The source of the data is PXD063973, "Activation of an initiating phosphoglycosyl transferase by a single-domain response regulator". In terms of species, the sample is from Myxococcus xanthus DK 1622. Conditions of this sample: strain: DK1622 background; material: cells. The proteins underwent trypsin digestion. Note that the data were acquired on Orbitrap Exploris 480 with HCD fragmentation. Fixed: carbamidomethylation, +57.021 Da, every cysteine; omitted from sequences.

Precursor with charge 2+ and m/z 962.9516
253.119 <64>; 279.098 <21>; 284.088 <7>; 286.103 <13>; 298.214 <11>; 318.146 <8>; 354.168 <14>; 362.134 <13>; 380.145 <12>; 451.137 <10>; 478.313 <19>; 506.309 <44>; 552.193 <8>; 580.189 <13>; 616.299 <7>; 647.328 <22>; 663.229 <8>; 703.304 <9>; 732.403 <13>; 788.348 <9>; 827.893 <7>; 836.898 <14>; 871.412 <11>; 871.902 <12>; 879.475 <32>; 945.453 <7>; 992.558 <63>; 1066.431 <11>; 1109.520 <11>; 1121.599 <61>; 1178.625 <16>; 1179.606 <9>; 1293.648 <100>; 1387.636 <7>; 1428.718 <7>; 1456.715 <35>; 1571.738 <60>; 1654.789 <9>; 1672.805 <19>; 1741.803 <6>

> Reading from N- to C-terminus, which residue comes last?
That is phenylalanine (F).

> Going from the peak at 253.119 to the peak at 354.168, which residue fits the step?
The step is 101.049; threonine (T) has residue mass 101.048 and matches it.

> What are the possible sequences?
AILAHPEFIEGDYDTSF, confident

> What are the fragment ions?
253.119 -> y2+; 279.098 -> DY internal; 298.214 -> b3+; 354.168 -> y3+; 362.134 -> YDT-H2O internal; 380.145 -> YDT internal; 478.313 -> a5+; 506.309 -> b5+; 616.299 -> PEFIE internal; 647.328 -> b12++; 732.403 -> b7+; 827.893 -> b15-H2O++; 836.898 -> b15++; 871.412 -> b16-H2O++; 879.475 -> b8+; 992.558 -> b9+; 1121.599 -> b10+; 1178.625 -> b11+; 1293.648 -> b12+; 1428.718 -> a13+; 1456.715 -> b13+; 1571.738 -> b14+; 1654.789 -> b15-H2O+; 1741.803 -> b16-H2O+

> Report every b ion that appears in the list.
b3, b5, b7, b8, b9, b10, b11, b12, b13, b14 and b15.

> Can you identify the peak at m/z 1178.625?
Ion: b11+. m/z: 1178.625. Corresponds to the first 11 residues (AILAHPEFIEG), charge 1+.

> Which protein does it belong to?
Propionyl-CoA carboxylase, alpha subunit (pccA, Q1DDA2), residues 425 to 441.